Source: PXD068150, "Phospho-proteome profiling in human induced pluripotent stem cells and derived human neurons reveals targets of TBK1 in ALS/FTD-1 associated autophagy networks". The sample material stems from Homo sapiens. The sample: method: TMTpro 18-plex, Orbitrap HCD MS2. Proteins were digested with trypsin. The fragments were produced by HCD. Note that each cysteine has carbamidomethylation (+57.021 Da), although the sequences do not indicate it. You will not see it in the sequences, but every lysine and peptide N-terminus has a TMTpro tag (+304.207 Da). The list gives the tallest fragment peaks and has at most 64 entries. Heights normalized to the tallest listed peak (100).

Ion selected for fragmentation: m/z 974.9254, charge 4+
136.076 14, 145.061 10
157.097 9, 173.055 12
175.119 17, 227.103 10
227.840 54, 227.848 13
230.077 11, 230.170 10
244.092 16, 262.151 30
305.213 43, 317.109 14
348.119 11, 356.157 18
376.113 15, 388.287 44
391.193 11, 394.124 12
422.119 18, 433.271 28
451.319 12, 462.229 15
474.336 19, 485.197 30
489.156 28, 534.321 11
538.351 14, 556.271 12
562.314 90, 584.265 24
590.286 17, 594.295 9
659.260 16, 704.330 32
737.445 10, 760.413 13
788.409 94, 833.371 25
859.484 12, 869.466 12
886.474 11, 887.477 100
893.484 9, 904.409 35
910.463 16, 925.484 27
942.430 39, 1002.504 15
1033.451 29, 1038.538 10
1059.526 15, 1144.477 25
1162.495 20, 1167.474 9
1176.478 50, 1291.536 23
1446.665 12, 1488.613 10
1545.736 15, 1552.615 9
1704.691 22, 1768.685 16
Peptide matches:
1. QEPEVN(deam)GGSGDAVPSGNEVSENM(ox)EEEAENQAESR | confident, 98%
Elemental formula: C148[13C]7H243N43[15N]2O70S
Calculated mass: 3895.6735 Da
Explained intensity: 70%
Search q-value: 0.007
Protein: Nuclear autoantigenic sperm protein (NASP, P49321)
Protein positions: 737-770
Organism: Homo sapiens
Assignments: b5 = 887.48, b4 = 788.41, b2 = 562.31, y21^2+ = 1176.48, cleaved tag = 305.21, y8 = 904.41, y6 = 704.33, y2 = 262.15, int PSGNE = 485.20, y9 = 1033.45, b1 = 433.27, y10-H2O = 1144.48, y7 = 833.37, int PSGNEV = 584.27, y11 = 1291.54, y15-CH4SO = 1704.69, y10 = 1162.50, int PSGN = 356.16, y1 = 175.12, y5 = 590.29, int NE = 244.09, y15 = 1768.69, b6 = 1002.50, y4 = 462.23, b13 = 1545.74, b7 = 1059.53, int N(deam)GGS = 317.11, a4 = 760.41, int N(deam)G = 173.06, a5 = 859.48, b12 = 1446.67, b5-H2O = 869.47, int N(deam)GG = 230.08, y3 = 391.19, a2 = 534.32, int EP = 227.10, int GS = 145.06, y13-CH4SO = 1488.61, y21-H2O^2+ = 1167.47, y13 = 1552.62